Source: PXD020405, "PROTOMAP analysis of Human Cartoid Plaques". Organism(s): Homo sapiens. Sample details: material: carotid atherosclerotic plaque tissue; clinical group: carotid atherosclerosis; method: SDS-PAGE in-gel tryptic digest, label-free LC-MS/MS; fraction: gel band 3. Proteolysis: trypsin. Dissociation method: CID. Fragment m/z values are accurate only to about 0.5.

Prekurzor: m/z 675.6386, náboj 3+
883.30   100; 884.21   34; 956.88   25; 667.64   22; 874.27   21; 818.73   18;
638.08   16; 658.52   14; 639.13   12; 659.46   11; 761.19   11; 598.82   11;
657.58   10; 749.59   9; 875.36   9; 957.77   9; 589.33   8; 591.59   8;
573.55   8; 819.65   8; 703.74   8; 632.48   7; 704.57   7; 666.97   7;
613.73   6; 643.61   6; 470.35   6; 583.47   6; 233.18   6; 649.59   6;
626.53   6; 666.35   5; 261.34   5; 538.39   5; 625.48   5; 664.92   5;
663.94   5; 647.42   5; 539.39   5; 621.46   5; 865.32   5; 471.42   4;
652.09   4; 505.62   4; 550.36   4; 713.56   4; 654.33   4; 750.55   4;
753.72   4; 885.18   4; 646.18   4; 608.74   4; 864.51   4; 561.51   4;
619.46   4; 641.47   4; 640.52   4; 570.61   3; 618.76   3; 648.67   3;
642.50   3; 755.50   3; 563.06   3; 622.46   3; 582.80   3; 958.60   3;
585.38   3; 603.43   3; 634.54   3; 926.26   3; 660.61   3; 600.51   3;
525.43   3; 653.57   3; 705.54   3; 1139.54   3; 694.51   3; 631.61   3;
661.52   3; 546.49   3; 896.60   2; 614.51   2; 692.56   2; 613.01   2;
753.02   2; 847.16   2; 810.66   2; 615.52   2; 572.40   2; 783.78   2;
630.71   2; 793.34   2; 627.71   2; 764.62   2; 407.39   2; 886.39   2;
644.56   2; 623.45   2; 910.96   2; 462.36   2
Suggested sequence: LFEDDEHEKEQYC[+71.0371]IR
Confidence: likely, 70%
Neutral mass: 2023.894 Da
Assigned peaks: 233.18 a2; 462.36 y3; 589.33 y13(3+); 638.08 y14(3+); 761.19 y11(2+); 818.73 y12(2+); 874.27 y13-H2O(2+) or y13-NH3(2+); 883.30 y13(2+); 956.88 y14(2+); 1139.54 y8